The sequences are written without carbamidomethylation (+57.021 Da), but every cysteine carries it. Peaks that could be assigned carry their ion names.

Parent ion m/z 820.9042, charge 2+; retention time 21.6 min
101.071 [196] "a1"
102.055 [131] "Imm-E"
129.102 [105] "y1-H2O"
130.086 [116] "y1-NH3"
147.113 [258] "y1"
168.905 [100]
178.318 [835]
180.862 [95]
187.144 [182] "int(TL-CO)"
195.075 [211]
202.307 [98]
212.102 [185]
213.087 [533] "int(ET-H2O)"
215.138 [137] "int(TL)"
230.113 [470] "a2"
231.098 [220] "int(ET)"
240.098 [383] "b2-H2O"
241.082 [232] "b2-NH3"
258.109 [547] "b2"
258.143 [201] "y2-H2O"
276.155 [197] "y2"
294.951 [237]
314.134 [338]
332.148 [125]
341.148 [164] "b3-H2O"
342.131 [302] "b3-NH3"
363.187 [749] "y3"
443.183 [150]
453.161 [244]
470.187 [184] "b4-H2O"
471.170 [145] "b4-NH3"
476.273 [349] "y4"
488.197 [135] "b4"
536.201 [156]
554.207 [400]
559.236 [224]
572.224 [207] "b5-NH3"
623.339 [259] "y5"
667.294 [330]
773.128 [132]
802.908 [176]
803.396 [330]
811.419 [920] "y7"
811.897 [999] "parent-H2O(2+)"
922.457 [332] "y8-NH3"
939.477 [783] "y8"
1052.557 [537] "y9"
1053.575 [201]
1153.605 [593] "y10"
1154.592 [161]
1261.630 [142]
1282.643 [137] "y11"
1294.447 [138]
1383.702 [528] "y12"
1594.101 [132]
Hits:
1) QETETLQSTFLSEK (confidence 99%)
Modifications: none
Molecular formula: C70H113N17O28
Mass error: -0.2 ppm
Share of listed intensity explained: 69%
Bonds covered: 11 of 13
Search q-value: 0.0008
Neutral mass: 1639.794 Da

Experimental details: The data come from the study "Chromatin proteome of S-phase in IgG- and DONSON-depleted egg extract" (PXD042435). The sample was prepared from Xenopus laevis. Conditions of this sample: material: egg extract replicating chromatin; fraction: band 02. Proteins were proteolysed with trypsin. Instrument of acquisition: Orbitrap Fusion Lumos.